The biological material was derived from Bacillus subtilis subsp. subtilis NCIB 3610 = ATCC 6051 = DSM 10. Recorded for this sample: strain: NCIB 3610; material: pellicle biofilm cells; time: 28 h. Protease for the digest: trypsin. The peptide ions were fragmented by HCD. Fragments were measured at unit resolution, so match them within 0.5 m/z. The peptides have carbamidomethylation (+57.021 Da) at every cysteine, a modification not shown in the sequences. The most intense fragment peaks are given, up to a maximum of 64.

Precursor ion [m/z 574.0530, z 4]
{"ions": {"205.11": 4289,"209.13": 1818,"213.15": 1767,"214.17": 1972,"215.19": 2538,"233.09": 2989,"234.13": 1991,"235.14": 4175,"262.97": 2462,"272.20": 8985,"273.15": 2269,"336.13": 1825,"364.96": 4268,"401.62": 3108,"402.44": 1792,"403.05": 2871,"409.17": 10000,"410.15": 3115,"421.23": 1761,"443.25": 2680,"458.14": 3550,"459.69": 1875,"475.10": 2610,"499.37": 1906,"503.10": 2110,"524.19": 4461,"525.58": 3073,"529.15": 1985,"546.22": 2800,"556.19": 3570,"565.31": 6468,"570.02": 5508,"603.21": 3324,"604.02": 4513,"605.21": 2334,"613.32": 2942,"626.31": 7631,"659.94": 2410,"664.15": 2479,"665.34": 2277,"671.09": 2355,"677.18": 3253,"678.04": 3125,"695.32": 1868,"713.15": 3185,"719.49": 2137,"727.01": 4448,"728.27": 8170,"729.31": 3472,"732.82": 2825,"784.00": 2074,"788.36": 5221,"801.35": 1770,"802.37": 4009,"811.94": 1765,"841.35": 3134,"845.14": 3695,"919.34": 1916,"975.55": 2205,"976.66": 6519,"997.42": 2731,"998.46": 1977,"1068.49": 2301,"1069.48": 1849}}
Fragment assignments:
m/z 272.20: y2 +PR
m/z 409.17: y3 +H
m/z 205.11: y3++
m/z 524.19: y4 +D
m/z 336.13: y5++ +F
m/z 728.27: y6 +G
m/z 841.35: y7 +L
m/z 421.23: y7++
m/z 997.42: y9 +GV
m/z 499.37: y9++
m/z 1068.49: y10 +A
m/z 603.21: y11++ +H
m/z 659.94: y12++ +L
m/z 695.32: y13++ +A
m/z 788.36: y15++ +GQ
m/z 845.14: y16++ +N
m/z 458.14: b4
m/z 975.55: b9
m/z 613.32: b11++ +LH
m/z 677.18: b13++ +AG
m/z 727.01: b14++ +V
m/z 811.94: b16++ +LG
m/z 213.15: b2-NH3
m/z 410.15: y3 isotope
m/z 729.31: y6 isotope
m/z 998.46: y9 isotope
m/z 1069.48: y10 isotope
Proposed sequence: KTIDFNGQALHAGVLGFDHPR, probability 99%
PTMs: none
Formula: C103H157N31O29
Cleavages seen: 15 of 20
Organism: Bacillus subtilis
Residues whose order the peaks leave open: K1-D4, G7-Q8, P20-R21